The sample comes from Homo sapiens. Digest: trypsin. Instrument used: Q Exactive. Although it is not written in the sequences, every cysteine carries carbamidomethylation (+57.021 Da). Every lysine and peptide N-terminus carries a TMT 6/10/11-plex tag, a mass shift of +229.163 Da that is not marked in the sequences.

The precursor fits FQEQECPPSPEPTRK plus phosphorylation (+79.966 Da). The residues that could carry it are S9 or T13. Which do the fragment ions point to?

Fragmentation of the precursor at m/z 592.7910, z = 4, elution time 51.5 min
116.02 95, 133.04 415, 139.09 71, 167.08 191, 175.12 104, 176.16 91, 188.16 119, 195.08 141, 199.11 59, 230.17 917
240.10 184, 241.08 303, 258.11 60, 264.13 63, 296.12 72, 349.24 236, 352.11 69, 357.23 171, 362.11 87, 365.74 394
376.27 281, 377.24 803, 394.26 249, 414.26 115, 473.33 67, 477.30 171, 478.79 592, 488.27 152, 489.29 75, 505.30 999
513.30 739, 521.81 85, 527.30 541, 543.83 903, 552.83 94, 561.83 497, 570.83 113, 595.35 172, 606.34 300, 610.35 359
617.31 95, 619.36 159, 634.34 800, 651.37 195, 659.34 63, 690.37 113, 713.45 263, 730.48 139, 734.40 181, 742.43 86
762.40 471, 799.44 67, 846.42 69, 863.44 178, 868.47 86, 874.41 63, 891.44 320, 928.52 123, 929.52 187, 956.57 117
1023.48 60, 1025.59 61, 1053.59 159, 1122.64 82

S9, not T13, is consistent with y4(2+) at 365.74, y6(2+) at 478.79 and y4 at 730.48. The answer is S9, corresponding to FQEQECPPS[+79.9663]PEPTRK.

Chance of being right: 99%
Peak identities:
immonium C(cam) 133.04
internal PT 199.11
whole tag 230.17
internal QE-18 240.10
internal QE 258.11
a1 349.24
y4-17(2+) 357.23
internal PPS[+79.9663] 362.11
y4(2+) 365.74
y1 376.27
b1 377.24
a2 477.30
y6(2+) 478.79
b2-17 488.27
b2 505.30
y7-98(2+) 513.30
y8-98(2+) 561.83
a3 606.34
y9-98(2+) 610.35
b3-17 617.31
b3 634.34
y9(2+) 659.34
y10-98(2+) 690.37
y4-17 713.45
y4 730.48
a4 734.40
b4 762.40
a5 863.44
b5-17 874.41
b5 891.44
y6 956.57
y7-98 1025.59
y8-98 1122.64